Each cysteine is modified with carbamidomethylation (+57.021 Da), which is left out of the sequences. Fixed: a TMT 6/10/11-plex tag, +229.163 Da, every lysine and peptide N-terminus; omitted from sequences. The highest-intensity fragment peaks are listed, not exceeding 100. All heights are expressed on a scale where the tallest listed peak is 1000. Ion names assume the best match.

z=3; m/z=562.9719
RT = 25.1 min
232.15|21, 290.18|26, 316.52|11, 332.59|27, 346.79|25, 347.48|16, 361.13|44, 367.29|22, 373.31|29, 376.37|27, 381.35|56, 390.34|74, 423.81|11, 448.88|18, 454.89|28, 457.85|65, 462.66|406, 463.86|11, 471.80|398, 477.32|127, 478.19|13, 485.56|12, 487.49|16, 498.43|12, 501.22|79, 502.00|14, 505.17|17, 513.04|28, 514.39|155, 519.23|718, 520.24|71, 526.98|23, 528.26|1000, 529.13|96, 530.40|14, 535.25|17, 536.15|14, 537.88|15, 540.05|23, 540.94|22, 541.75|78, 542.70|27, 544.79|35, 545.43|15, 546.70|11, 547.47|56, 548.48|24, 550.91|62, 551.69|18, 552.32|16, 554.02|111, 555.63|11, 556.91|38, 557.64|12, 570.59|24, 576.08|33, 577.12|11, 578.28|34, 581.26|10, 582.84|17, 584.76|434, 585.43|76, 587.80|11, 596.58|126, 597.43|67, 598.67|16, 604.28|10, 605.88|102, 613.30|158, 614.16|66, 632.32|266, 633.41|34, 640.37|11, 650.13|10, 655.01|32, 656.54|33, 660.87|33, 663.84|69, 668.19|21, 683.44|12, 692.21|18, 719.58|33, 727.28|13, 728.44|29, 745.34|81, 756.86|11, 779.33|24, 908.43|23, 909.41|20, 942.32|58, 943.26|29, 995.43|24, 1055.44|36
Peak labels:
b7++: 528.26
y5: 519.23
b8++: 584.76
b6-H2O++ or y4: 462.66
b6++: 471.80
y6: 632.32
b9++: 613.30
y7: 745.34
y5-H2O: 501.22
y5 M+1: 520.24
b10++: 663.84
b6: 942.32
y3: 361.13
b7: 1055.44
y6 M+1: 633.41
y12++: 660.87
y7++: 373.31
b6 M+1: 943.26
y8++: 454.89
y9: 995.43
b5: 779.33
y8: 908.43
b1: 367.29
y2: 232.15
Suggested sequence: HPDISYILGTEGR
Reliability: 0.99
Mods: only the fixed ones; Calculated mass: 1685.8940 Da; Precursor mass error: -0.1 ppm; Share of listed intensity explained: 64%; Bond coverage: 9 of 12; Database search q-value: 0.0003; Taxon: Mus musculus; Precursor neutral mass: 1685.894 Da; Order taken from the database: P2-I4, G12-R13

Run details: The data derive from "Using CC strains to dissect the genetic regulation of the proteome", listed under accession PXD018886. Biological source: Mus musculus. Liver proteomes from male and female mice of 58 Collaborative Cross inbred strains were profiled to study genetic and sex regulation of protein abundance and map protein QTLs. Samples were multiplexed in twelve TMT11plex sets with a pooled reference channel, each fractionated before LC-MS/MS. Conditions of this sample: material: liver; strain: Collaborative Cross inbred strains (mixed); mixed: 10 Collaborative Cross mice of both sexes plus pooled reference channel. Protein digestion was performed with trypsin. The mass spectrometer used was Orbitrap Fusion Lumos, with CID as the fragmentation method. Fragment tolerance: 0.5 m/z.